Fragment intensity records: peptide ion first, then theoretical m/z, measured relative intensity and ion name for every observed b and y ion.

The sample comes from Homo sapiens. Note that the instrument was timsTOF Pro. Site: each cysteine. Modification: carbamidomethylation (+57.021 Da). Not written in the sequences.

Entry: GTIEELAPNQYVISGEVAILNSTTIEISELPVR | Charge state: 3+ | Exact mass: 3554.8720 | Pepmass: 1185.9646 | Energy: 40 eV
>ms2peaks
| 371.240 | 81 | "y3",
| 484.324 | 76 | "y4",
| 530.246 | 65 | "b5",
| 613.367 | 80 | "y5",
| 643.330 | 75 | "b6",
| 700.399 | 100 | "y6",
| 714.367 | 68 | "b7",
| 813.483 | 41 | "y7",
| 942.525 | 16 | "y8",
| 1055.609 | 25 | "y9",
| 1121.120 | 74 | "y21(2+)",
| 1156.657 | 27 | "y10",
| 1373.237 | 37 | "y25(2+)",
| 1421.763 | 68 | "y26(2+)",
| 1457.282 | 59 | "y27(2+)",
| 1458.780 | 34 | "y13"

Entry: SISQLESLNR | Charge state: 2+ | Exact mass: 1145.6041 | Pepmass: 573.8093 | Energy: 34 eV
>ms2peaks
| 288.155 | 52 | "b3",
| 289.162 | 66 | "y2",
| 416.214 | 66 | "b4",
| 489.278 | 71 | "y4",
| 529.298 | 61 | "b5",
| 618.321 | 92 | "y5",
| 658.341 | 74 | "b6",
| 731.405 | 96 | "y6",
| 859.463 | 73 | "y7",
| 946.495 | 100 | "y8"

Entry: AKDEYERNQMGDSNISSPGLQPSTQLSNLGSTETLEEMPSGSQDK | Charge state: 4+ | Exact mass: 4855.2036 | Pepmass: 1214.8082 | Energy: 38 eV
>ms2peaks
| 390.198 | 56 | "y3",
| 477.230 | 92 | "y4",
| 633.283 | 10 | "b10(2+)",
| 718.337 | 71 | "y7",
| 719.307 | 100 | "b12(2+)",
| 736.315 | 10 | "b6",
| 849.377 | 69 | "y8",
| 876.386 | 10 | "b15(2+)",
| 963.418 | 94 | "b17(2+)",
| 1096.997 | 92 | "b20(2+)",
| 1107.462 | 52 | "y10",
| 1220.546 | 10 | "y11",
| 1268.590 | 70 | "y24(2+)",
| 1321.594 | 20 | "y12",
| 1322.579 | 35 | "b11"

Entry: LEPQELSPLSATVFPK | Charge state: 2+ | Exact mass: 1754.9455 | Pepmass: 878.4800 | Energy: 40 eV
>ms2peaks
| 591.350 | 52 | "y5",
| 710.372 | 50 | "b6",
| 749.419 | 100 | "y7",
| 797.404 | 97 | "b7",
| 862.503 | 47 | "y8",
| 959.556 | 82 | "y9",
| 1046.588 | 60 | "y10",
| 1159.672 | 23 | "y11"

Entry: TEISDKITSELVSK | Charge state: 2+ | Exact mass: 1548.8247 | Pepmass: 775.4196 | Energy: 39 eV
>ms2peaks
| 231.098 | 91 | "b2",
| 234.145 | 95 | "y2",
| 333.213 | 100 | "y3",
| 344.182 | 42 | "b3",
| 446.297 | 81 | "y4",
| 662.372 | 50 | "y6",
| 763.420 | 89 | "y7",
| 787.420 | 31 | "b7",
| 876.504 | 57 | "y8",
| 975.499 | 64 | "b9",
| 1004.599 | 68 | "y9",
| 1104.542 | 17 | "b10",
| 1119.626 | 47 | "y10",
| 1206.658 | 25 | "y11",
| 1217.626 | 39 | "b11",
| 1316.694 | 74 | "b12",
| 1319.742 | 25 | "y12"

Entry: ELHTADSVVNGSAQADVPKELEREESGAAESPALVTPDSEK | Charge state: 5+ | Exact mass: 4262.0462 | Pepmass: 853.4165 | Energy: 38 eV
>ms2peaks
| 528.782 | 100 | "y10(2+)",
| 575.267 | 57 | "y5",
| 676.315 | 55 | "y6",
| 754.337 | 54 | "b7",
| 775.383 | 43 | "y7",
| 853.405 | 6 | "b8",
| 888.467 | 39 | "y8",
| 952.473 | 67 | "b9",
| 959.504 | 30 | "y9",
| 960.477 | 16 | "b19(2+)",
| 1056.557 | 66 | "y10"

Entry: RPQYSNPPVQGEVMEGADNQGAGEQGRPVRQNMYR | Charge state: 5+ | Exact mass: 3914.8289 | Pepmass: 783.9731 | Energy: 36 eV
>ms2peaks
| 422.209 | 65 | "b7(2+)",
| 470.735 | 67 | "b8(2+)",
| 520.270 | 100 | "b9(2+)",
| 532.277 | 62 | "y8(2+)",
| 584.299 | 45 | "b10(2+)",
| 612.810 | 58 | "b11(2+)",
| 632.315 | 39 | "b5",
| 677.331 | 54 | "b12(2+)",
| 702.867 | 68 | "y11(2+)",
| 711.324 | 49 | "y5",
| 726.865 | 43 | "b13(2+)",
| 746.358 | 72 | "b6",
| 831.418 | 57 | "y14(2+)",
| 843.411 | 37 | "b7",
| 856.907 | 14 | "b15(2+)",
| 859.929 | 65 | "y15(2+)",
| 1039.532 | 58 | "b9",
| 1102.522 | 38 | "y20(2+)",
| 1167.044 | 51 | "y21(2+)",
| 1167.591 | 55 | "b10",
| 1224.612 | 49 | "b11"

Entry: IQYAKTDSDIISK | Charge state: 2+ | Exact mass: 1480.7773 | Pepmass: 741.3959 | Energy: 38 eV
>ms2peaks
| 347.229 | 59 | "y3",
| 405.213 | 63 | "b3",
| 460.313 | 29 | "y4",
| 476.250 | 100 | "b4",
| 604.345 | 96 | "b5",
| 705.393 | 55 | "b6",
| 777.399 | 8 | "y7",
| 820.420 | 61 | "b7",
| 878.447 | 45 | "y8",
| 1006.542 | 8 | "y9",
| 1022.479 | 79 | "b9",
| 1077.579 | 76 | "y10",
| 1135.563 | 51 | "b10",
| 1240.642 | 61 | "y11",
| 1248.647 | 19 | "b11"

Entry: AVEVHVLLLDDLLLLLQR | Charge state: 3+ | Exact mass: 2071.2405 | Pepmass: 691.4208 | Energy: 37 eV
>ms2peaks
| 303.178 | 62 | "y2",
| 416.262 | 100 | "y3",
| 529.346 | 68 | "y4",
| 536.283 | 90 | "b5",
| 545.319 | 83 | "b10(2+)",
| 602.832 | 88 | "b11(2+)",
| 635.351 | 9 | "b6",
| 642.430 | 84 | "y5",
| 748.435 | 58 | "b7",
| 755.514 | 76 | "y6",
| 861.519 | 44 | "b8",
| 974.603 | 45 | "b9",
| 1204.657 | 55 | "b11"

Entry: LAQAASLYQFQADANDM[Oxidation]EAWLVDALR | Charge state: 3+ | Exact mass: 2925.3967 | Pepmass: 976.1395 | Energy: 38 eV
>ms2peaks
| 384.224 | 52 | "b4",
| 474.267 | 53 | "y4",
| 573.336 | 66 | "y5",
| 655.377 | 25 | "b7",
| 686.420 | 8 | "y6",
| 724.846 | 66 | "y12(2+)",
| 818.441 | 100 | "b8",
| 872.499 | 18 | "y7",
| 943.536 | 38 | "y8",
| 946.499 | 65 | "b9",
| 990.960 | 77 | "y17(2+)",
| 1236.579 | 41 | "y21(2+)",
| 1292.663 | 20 | "b12"